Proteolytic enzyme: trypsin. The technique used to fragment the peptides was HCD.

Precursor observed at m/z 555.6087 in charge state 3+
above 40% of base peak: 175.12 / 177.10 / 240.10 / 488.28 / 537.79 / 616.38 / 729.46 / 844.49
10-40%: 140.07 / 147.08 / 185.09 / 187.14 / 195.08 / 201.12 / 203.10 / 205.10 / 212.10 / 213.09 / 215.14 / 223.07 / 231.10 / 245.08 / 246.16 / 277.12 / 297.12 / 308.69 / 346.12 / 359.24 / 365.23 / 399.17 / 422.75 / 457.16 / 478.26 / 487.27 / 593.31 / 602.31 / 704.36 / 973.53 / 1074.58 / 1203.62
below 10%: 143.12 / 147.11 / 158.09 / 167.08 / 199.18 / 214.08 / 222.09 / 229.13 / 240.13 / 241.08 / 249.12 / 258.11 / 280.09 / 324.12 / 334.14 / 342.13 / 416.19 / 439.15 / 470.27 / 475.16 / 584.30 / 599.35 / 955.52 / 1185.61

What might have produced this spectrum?
EQGFETEDIKEIAR, probability 99%

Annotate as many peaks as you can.
y5 = 616.38, int. GF-CO = 177.10, y4 = 488.28, y7 = 844.49, b2-H2O = 240.10, y6 = 729.46, y9(2+) = 537.79, y1 = 175.12, y9 = 1074.58, y3 = 359.24, y8 = 973.53, y10-H2O(2+) = 593.31, b3-H2O = 297.12, int. GF = 205.10, y10(2+) = 602.31, int. TED = 346.12, int. ET-H2O = 213.09, int. ET-CO = 203.10, y2 = 246.16, y12(2+) = 704.36, y6(2+) = 365.23, int. ET = 231.10, y5(2+) = 308.69, int. ED = 245.08, y8(2+) = 487.27, y10 = 1203.62, y7(2+) = 422.75, y8-H2O(2+) = 478.26, int. FE = 277.12, b2-NH3 = 241.08, y10-H2O = 1185.61, int. FE-CO = 249.12, int. GFE = 334.14, y1-NH3 = 158.09, b2 = 258.11, y8-H2O = 955.52, y2-NH3 = 229.13, y4-H2O = 470.27, y5-NH3 = 599.35

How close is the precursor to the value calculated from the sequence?
m/z calculated: 555.6091. Resulting error: -0.6 ppm.